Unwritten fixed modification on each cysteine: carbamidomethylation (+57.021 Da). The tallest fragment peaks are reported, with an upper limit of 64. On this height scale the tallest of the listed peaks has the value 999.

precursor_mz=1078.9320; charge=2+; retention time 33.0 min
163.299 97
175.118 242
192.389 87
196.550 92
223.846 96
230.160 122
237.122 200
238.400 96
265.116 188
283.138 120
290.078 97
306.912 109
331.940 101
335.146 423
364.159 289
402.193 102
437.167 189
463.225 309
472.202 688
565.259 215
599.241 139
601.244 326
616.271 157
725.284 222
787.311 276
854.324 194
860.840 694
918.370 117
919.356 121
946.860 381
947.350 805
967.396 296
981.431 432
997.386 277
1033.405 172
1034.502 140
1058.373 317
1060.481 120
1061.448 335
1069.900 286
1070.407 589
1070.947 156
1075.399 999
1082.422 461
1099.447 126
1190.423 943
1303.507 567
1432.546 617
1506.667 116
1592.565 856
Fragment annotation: {"1075.399": "y7", "1190.423": "y8", "1592.565": "y11", "947.350": "y6", "860.840": "y12++", "472.202": "y3", "1432.546": "y10", "1070.407": "precursor-NH3++", "1303.507": "y9", "1082.422": "b9", "335.146": "y2", "946.860": "y14++", "601.244": "y4", "1058.373": "y7-NH3", "967.396": "b8", "1069.900": "precursor-H2O++", "997.386": "y15++", "787.311": "y5", "175.118": "y1", "725.284": "b6", "565.259": "b5", "237.122": "a2", "854.324": "b7", "437.167": "b4", "265.116": "b2", "918.370": "y13++", "402.193": "int TGDK", "290.078": "int CE"}
Top candidate: YTGDKCELDQCWEHCR (99%)
Chemical formula: C88H129N27O31S3; Theoretical neutral mass: 2155.8510 Da; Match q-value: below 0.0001; Organism: Homo sapiens; Measured neutral mass: 2155.849 Da; Order not fixed by the main ion series: none

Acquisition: The sample derives from Homo sapiens. Proteins were cut into peptides with trypsin. Instrument: Orbitrap Fusion Lumos.